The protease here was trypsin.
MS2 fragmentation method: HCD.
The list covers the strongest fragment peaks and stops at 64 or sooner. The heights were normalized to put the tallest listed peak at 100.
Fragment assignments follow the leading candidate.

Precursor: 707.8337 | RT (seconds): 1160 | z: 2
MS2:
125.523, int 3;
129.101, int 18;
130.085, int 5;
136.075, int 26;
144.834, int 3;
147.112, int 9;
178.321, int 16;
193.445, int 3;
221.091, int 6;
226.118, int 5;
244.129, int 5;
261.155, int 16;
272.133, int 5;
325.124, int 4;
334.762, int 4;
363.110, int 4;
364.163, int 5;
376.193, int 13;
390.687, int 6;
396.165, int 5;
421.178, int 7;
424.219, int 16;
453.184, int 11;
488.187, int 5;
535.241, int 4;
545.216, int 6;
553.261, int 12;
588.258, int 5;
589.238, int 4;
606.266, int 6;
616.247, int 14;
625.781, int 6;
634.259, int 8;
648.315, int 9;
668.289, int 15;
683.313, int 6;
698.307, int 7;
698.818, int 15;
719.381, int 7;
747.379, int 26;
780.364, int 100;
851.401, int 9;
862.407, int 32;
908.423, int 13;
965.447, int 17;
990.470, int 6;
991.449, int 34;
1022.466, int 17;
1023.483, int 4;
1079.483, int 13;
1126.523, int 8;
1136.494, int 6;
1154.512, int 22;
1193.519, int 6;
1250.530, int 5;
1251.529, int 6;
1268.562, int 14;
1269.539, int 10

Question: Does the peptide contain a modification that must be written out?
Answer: Yes, it has deamidation on N7.

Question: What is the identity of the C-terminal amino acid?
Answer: K, lysine.

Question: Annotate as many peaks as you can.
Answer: 147.112 (y1), 261.155 (y2), 424.219 (y3), 553.261 (y4), 668.289 (y5), 648.315 (b5), 747.379 (b6), 862.407 (b7), 991.449 (b8), 1154.512 (b9), 1268.562 (b10), 129.101 (y1-H2O), 130.085 (y1-NH3), 244.129 (y2-NH3), 1136.494 (b9-H2O), 1250.530 (b10-H2O), 1251.529 (b10-NH3), 625.781 (b10-H2O++), 719.381 (a6), 1126.523 (a9), 136.075 (imm. Y)

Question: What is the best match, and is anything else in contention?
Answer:
* RAEQYVN(+0.98)EYNK, probability 99%

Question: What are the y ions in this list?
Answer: y1, y2, y3, y4 and y5.

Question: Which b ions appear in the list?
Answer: b5, b6, b7, b8, b9 and b10.